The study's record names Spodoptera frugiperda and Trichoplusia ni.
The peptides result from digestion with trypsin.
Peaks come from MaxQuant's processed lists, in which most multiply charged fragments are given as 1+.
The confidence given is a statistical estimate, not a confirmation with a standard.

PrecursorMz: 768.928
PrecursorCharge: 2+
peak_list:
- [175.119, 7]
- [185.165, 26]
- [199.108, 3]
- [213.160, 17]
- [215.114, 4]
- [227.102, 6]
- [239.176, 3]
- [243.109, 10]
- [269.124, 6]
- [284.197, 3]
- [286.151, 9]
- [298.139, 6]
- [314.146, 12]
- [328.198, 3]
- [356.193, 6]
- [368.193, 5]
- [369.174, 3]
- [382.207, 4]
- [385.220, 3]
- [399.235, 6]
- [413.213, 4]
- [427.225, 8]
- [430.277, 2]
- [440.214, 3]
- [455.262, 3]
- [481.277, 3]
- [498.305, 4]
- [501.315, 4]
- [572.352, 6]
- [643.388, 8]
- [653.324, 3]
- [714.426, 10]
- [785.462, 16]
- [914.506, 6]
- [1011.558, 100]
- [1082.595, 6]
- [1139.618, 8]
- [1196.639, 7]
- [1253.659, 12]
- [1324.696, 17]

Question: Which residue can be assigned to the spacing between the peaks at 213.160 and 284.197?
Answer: The peaks are 71.037 apart, matching alanine (A) with residue mass 71.037.

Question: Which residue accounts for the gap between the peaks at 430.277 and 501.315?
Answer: Gap: 71.038 | Match: alanine (A) | Residue mass: 71.037

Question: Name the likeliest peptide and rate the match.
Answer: LVAGGGAPEAAAAAALAR
Match probability: 99%

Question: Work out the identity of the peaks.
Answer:
- 175.119: y1
- 185.165: a2
- 199.108: PE-CO internal
- 213.160: b2
- 227.102: PE internal
- 243.109: AGGG internal
- 284.197: b3
- 298.139: APE internal
- 369.174: APEA internal
- 430.277: y4
- 440.214: PEAAA internal
- 455.262: b6
- 501.315: y5
- 572.352: y6
- 643.388: y7
- 714.426: y8
- 785.462: y9
- 914.506: y10
- 1011.558: y11
- 1082.595: y12
- 1139.618: y13
- 1196.639: y14
- 1253.659: y15
- 1324.696: y16

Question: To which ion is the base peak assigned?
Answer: At m/z 1011.558: y11, corresponding to the last 11 residues (PEAAAAAALAR), charge 1+.

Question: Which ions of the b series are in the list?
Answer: b2, b3 and b6.